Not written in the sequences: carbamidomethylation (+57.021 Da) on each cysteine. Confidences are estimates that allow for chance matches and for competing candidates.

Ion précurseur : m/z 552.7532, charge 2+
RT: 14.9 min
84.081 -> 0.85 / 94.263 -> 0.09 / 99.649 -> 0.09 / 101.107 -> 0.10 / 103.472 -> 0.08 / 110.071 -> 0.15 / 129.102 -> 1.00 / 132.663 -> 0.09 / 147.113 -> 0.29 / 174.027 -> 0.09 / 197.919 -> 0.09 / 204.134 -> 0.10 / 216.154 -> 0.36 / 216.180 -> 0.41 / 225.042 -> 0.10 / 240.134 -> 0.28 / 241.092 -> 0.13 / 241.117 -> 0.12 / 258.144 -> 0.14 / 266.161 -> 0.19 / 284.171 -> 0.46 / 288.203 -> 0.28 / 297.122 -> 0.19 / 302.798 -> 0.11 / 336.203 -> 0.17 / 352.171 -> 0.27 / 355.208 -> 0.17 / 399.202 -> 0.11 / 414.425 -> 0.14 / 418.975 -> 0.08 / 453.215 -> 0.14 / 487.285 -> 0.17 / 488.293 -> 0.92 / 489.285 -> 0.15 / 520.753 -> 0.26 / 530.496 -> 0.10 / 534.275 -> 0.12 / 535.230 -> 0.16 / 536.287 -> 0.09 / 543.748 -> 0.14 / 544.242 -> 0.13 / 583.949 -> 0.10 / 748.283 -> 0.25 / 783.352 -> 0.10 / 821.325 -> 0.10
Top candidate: KEVSM[+15.9949]DDHK
ID confidence: almost certain, 99%
Modifications: oxidation on M5 | Precursor error: +0.1 ppm | Matched intensity: 47% | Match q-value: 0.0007 | Source protein: Sodium/potassium-transporting ATPase subunit alpha-1 (Atp1a1, Q8VDN2) | Neutral mass: 1103.492 Da
Peak labels:
  129.102 y1-H2O
  84.081 K-NH3 immonium
  284.171 y2
  147.113 y1
  240.134 b2-H2O
  520.753 p-CH4SO(2+)
  748.283 y6
  266.161 y2-H2O
  110.071 H immonium
  543.748 p-H2O(2+)
  258.144 b2
  544.242 p-NH3(2+)
  241.117 b2-NH3
  399.202 y3
  821.325 b7
  101.107 a1

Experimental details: Sample from Mus musculus. Conditions of this sample: strain: C57BL/6; material: jejunum enterocytes. Proteolysis was carried out with trypsin. Fragmentation was done with HCD.